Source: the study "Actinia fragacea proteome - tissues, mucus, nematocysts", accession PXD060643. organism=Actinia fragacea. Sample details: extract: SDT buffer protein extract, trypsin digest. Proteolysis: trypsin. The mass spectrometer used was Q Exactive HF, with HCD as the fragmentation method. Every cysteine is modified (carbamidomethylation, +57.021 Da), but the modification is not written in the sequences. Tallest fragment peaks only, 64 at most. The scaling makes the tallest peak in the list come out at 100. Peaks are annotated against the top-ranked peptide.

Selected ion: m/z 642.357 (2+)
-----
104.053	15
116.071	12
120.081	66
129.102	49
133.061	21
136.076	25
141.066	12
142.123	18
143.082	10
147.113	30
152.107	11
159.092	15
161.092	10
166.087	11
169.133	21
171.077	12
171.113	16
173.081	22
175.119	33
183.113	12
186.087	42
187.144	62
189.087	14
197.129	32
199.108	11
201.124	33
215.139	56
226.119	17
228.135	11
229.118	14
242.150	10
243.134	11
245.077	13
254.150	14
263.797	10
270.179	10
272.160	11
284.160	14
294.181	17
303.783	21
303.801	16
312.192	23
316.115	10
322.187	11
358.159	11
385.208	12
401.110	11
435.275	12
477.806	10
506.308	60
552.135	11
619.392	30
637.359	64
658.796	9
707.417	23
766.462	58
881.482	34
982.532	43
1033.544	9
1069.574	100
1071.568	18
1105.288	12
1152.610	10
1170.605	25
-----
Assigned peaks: 175.119: y1 +R | 322.187: y2 +F | 435.275: y3 +I | 506.308: y4 +A | 619.392: y5 +I | 766.462: y6 +F | 881.482: y7 +D | 982.532: y8 +T | 1069.574: y9 +S | 1170.605: y10 +T | 215.139: b2 +LT | 1152.610: y10-H2O | 197.129: b2-H2O | 284.160: b3-H2O | 385.208: b4-H2O | 187.144: a2 | 161.092: TS-CO internal | 171.077: TS-H2O internal | 189.087: TS internal | 120.081: immonium F
Interpretation: LTSTDFIAIFR
Match confidence: 99%
Monoisotopic mass: 1282.6921 Da
Share of listed intensity explained: 47%
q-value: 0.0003
Measured neutral mass: 1282.699 Da
Termini: one end was not made by the enzyme
Residues the ladder does not order: none